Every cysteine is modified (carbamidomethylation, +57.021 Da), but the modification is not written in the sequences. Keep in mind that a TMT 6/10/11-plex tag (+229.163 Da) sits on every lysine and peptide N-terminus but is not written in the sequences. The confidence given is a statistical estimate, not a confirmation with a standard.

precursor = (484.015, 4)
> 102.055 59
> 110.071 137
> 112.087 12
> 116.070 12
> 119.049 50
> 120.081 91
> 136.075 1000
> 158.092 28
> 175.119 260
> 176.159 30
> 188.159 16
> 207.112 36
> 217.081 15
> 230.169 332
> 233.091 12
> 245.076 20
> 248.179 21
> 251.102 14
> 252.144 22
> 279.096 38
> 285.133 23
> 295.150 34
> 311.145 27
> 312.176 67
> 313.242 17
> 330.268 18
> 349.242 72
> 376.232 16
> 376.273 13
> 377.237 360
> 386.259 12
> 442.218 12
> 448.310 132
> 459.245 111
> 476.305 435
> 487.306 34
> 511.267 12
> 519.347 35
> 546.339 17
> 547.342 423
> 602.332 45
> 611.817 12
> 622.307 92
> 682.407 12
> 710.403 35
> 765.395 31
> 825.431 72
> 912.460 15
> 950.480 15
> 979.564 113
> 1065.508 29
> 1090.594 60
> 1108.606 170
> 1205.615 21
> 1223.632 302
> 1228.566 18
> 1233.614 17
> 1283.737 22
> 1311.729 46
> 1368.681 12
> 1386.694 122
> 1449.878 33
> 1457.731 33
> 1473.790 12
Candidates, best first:
- FVAYDEKYFHR | 99%
Monoisotopic mass: 1932.0300 Da; Matched intensity: 91%
Peak labels:
| m/z | ion |
|---|---|
| 175.119 | y1+ |
| 312.176 | y2+ |
| 459.245 | y3+ |
| 622.307 | y4+ |
| 979.564 | y5+ |
| 1108.606 | y6+ |
| 1223.632 | y7+ |
| 1386.694 | y8+ |
| 1457.731 | y9+ |
| 377.237 | b1+ |
| 476.305 | b2+ |
| 547.342 | b3+ |
| 710.403 | b4+ |
| 825.431 | b5+ |
| 1311.729 | b7+ |
| 158.092 | y1-NH3+ |
| 295.150 | y2-NH3+ |
| 442.218 | y3-NH3+ |
| 1090.594 | y6-H2O+ |
| 1205.615 | y7-H2O+ |
| 1368.681 | y8-H2O+ |
| 349.242 | a1+ |
| 448.310 | a2+ |
| 519.347 | a3+ |
| 682.407 | a4+ |
| 1283.737 | a7+ |
| 217.081 | internal DE-CO |
| 245.076 | internal DE |
| 251.102 | internal YD-CO |
| 279.096 | internal YD |
| 285.133 | internal FH |
| 487.306 | internal EK |
| 602.332 | internal DEK |
| 765.395 | internal YDEK |
| 102.055 | Imm-E |
| 110.071 | Imm-H |
| 112.087 | Imm-R-NH3 |
| 120.081 | Imm-F |
| 136.075 | Imm-Y |
| 230.169 | whole tag |

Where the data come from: The origin of the sample is Nematostella vectensis. Mesoglea decellularized with N-lauryl-sarcosinate and water washes; proteins solubilized in 1 M DTT at 90 °C, TCA precipitated, SP3 trypsin digestion, TMT10plex labelling pooled as TMT9plex, offline high pH RP fractionation, LC-MS/MS on Q Exactive. Recorded for this sample: material: decellularized mesoglea (extracellular matrix). Digested with trypsin. For these measurements the instrument was Q Exactive.